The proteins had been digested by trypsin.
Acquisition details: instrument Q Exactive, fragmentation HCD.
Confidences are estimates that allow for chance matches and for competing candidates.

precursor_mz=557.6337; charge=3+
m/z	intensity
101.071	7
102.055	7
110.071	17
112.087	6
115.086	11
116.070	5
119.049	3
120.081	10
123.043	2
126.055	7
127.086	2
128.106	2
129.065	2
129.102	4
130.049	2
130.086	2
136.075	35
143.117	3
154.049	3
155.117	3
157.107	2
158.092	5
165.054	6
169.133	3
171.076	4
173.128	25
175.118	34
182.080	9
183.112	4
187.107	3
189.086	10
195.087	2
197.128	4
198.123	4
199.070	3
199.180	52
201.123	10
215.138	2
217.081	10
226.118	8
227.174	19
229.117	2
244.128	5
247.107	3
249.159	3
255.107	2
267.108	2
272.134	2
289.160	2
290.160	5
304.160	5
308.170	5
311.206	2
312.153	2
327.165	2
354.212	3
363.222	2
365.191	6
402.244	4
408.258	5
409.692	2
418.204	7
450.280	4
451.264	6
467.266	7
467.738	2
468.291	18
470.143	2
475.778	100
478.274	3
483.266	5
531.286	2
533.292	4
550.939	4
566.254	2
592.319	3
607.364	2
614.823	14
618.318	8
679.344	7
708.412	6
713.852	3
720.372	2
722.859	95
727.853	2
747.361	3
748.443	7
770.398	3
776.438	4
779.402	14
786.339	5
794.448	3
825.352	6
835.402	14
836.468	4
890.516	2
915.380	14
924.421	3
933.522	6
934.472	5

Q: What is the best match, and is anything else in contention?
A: ILSEYDPQTRPPVR
Assignment confidence: 99%

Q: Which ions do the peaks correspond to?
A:
imm(Q)	101.071
imm(E)	102.055
imm(R-NH3)	112.087
imm(Y)	136.075
y1-H2O	157.107
y1-NH3	158.092
int PV-CO	169.133
int LS-CO	173.128
y1	175.118
int LS-H2O	183.112
int SE-CO	189.086
int PV	197.128
int PQ-CO	198.123
int SE-H2O	199.070
a2	199.180
int LS	201.123
int SE	217.081
int PQ	226.118
b2	227.174
int PQT	327.165
y3-NH3	354.212
y6++	363.222
y4-H2O	450.280
y4-NH3	451.264
y8-NH3++	467.266
y4	468.291
y8++	475.778
int PQTR	483.266
y9++	533.292
y5-NH3	607.364
y10++	614.823
y11++	679.344
y6-NH3	708.412
y12-H2O++	713.852
y12++	722.859
y13-H2O++	770.398
y13++	779.402
y7-NH3	836.468
y8-NH3	933.522

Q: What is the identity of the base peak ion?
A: The identity of the m/z 475.778 peak is y8++: the last 8 residues (PQTRPPVR), charge 2+.